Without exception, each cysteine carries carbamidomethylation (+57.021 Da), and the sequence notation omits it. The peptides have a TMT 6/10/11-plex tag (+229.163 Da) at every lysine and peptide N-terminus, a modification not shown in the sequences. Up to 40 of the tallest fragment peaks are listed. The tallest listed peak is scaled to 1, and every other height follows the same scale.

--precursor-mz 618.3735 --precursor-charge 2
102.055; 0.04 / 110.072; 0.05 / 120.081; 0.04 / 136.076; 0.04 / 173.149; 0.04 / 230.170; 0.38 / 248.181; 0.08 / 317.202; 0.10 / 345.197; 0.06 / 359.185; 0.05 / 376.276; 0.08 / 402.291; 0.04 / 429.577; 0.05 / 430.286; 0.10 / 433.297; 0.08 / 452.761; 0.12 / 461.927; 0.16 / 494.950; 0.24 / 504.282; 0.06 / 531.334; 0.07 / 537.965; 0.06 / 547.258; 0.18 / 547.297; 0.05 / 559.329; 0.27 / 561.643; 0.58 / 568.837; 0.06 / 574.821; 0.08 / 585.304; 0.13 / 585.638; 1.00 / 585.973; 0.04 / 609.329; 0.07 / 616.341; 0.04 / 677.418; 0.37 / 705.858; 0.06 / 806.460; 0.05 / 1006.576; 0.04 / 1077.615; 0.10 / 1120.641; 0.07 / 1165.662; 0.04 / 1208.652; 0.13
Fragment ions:
376.276 → y1+ +K
433.297 → y2+ +G
677.418 → y4+ +PF
806.460 → y5+ +E
317.202 → b1+ +S
430.286 → b2+ +L
559.329 → b3+ +E
402.291 → a2+
531.334 → a3+
102.055 → imm(E)
120.081 → imm(F)
230.170 → tag ion
Proposed sequence: SLEPFGK
Confidence: very high, 99%
PTMs: only the fixed ones | Formula: C52[13C]8H96N10[15N]2O15 | Calculated mass: 1234.7327 Da | Precursor mass error: -0.2 ppm | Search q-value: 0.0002 | Observed mass: 1234.732 Da | Stretches of unproven order: P4-F5

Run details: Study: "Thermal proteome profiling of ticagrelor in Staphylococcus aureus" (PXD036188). Biological source: Staphylococcus aureus. Conditions of this sample: tmt mix: ticagrelor doses and temperatures (2D thermal proteome profiling). The peptides result from digestion with trypsin. MS instrument: Q Exactive.